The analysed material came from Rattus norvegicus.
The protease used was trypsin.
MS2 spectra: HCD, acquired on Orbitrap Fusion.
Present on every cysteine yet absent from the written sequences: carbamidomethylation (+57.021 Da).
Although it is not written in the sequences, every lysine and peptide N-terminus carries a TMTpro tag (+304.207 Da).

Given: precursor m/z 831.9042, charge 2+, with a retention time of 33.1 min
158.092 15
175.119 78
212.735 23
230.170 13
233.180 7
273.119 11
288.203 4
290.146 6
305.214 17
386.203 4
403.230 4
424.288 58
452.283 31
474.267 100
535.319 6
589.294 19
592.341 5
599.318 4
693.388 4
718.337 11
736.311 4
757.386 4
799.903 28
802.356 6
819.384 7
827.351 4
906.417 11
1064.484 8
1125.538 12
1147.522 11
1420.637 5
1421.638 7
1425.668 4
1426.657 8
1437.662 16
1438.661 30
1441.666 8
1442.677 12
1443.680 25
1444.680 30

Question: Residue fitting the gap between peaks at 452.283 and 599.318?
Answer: Gap of 147.035 observed, consistent with residue mass 147.035 for methionine (M) with oxidation.

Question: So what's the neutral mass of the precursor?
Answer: 1661.794 Da, i.e. (m/z − 1.00728) × 2.

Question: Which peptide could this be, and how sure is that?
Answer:
1. FM(ox)GTSTEDALDR [secure]

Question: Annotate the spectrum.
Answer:
m/z 175.119: y1
m/z 290.146: y2
m/z 403.230: y3
m/z 474.267: y4
m/z 589.294: y5
m/z 718.337: y6
m/z 819.384: y7
m/z 906.417: y8
m/z 1064.484: y10
m/z 452.283: b1
m/z 599.318: b2
m/z 757.386: b4
m/z 158.092: y1-NH3
m/z 273.119: y2-NH3
m/z 386.203: y3-NH3
m/z 802.356: y7-NH3
m/z 1147.522: y11-CH4SO
m/z 535.319: b2-CH4SO
m/z 592.341: b3-CH4SO
m/z 693.388: b4-CH4SO
m/z 1125.538: b8-CH4SO
m/z 424.288: a1
m/z 799.903: precursor-CH4SO++
m/z 305.214: whole tag

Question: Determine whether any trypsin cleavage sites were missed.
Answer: It has none.

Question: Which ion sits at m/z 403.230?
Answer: m/z 403.230 = y3; the last 3 residues (LDR), charge 1+.

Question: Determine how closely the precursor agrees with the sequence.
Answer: The m/z calculates to 831.9018, so the error is +2.8 ppm.